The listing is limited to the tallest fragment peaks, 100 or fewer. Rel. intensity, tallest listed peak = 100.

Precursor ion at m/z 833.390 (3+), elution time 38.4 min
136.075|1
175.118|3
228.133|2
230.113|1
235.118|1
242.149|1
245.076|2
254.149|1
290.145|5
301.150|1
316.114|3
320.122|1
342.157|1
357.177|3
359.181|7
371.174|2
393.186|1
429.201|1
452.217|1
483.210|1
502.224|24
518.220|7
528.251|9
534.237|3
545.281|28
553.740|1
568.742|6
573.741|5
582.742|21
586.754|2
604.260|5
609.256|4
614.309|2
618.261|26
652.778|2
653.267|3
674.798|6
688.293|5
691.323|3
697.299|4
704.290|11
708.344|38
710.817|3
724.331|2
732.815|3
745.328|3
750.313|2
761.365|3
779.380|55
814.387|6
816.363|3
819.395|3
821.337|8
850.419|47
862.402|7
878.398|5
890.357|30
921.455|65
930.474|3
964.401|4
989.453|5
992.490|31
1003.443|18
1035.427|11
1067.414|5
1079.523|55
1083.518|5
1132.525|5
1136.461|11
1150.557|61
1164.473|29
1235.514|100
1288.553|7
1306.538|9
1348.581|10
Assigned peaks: y1 +R (175.12); y4 +PAW[Oxidation] (545.28); y5 +Y (708.34); y6 +A (779.38); y7 +A (850.42); y8 +A (921.46); y9 +A (992.49); y10 +S (1079.52); y11 +A (1150.56); b4 (393.19); b8 (821.34); b10 +VD (1035.43); b10^2 (518.22); b11 +E (1164.47); b11^2 (582.74); b12 +A (1235.51); b12^2 (618.26); b13^2 +I (674.80); y2-18 (359.18); y4-17 (528.25); y5-17 (691.32); b11-18^2 (573.74); b12-18^2 (609.26); internal ASA (230.11); internal PH (235.12); internal DE (245.08); internal ASAA (301.15); internal DEA (316.11); internal YPAW[Oxidation] (534.24); immonium Y (136.08)
What it could be: {"APHSPDSEVDEAIASAAAAYPAW[Oxidation]R": "70%"}

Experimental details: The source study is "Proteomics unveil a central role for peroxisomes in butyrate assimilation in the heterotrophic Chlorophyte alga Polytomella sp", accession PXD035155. Source species: Polytomella sp. SAG 198.80. The peptides come from proteins digested with trypsin. The instrument was Q Exactive HF.